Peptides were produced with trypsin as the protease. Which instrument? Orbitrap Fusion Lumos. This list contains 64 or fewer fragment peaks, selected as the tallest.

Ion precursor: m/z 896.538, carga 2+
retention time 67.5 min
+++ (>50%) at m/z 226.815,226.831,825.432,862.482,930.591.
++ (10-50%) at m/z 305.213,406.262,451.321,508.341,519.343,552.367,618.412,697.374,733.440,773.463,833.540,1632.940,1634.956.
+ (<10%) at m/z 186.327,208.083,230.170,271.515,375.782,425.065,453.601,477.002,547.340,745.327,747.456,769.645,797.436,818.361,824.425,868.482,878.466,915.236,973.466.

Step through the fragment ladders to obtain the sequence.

The neutral mass of the precursor (m/z 896.538, 2+) is 1791.061 Da.

y ladder, read from the C-terminal end, beginning with water plus a proton (19.018):
y1 451.321: +432.303 = K(+304.21)
y2 552.367: +101.046 = T
y 833.540: +281.173 = an unread stretch
y 930.591: +97.051 = P
From the last y ion to the intact peptide (MH+): 861.48 = an unread stretch

We read the b series from the N-terminus, starting from a proton (1.007):
b1 406.262: +405.255 = T with the terminal +304.21
b2 519.343: +113.081 = L/I
b3 618.412: +99.069 = V
b4 747.456: +129.044 = E
b5 862.482: +115.026 = D

So far the sequence reads [TMTpro]-TLVEDP<281.173>TK[TMTpro], with masses in place of the unread parts. L stands for leucine or isoleucine, which have the same mass.

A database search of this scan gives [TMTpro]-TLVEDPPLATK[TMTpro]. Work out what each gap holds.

The gap of 281.173 is PLA, calculated 281.174.
Its calculated mass is 1791.064 Da, and the precursor gives 1791.061.

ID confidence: 99%
Identified fragments: 451.321 y1+, 552.367 y2+, 833.540 y5+, 930.591 y6+, 406.262 b1+, 519.343 b2+, 618.412 b3+, 747.456 b4+, 862.482 b5+, 305.213 tag ion